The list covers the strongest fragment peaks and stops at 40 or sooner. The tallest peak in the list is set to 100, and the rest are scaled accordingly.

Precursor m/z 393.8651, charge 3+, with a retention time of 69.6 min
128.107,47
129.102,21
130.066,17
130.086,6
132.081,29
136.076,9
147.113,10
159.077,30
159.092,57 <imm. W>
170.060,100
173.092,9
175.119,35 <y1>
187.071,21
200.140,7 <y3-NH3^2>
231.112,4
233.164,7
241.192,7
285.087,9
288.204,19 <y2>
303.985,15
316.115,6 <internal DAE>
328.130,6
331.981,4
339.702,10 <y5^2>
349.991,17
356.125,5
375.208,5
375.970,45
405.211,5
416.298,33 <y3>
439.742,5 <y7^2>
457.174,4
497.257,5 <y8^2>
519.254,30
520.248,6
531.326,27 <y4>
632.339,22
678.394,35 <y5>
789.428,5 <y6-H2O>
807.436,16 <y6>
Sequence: WDAEFDKLR [very high]
PTMs: none | Bonds covered: 8 of 8 | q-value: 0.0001 | Protein match: AP-3 complex subunit beta (A0A8R2R759) | Stretches of unproven order: none

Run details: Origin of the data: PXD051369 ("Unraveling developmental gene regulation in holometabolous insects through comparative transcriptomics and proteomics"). The sample was taken from Bombyx mori. Conditions of this sample: material: whole animal; time: egg, freshly laid (white); stage: egg. Enzymatic digestion was performed using trypsin. Tandem mass spectra were obtained on Orbitrap Exploris 480 by means of HCD fragmentation.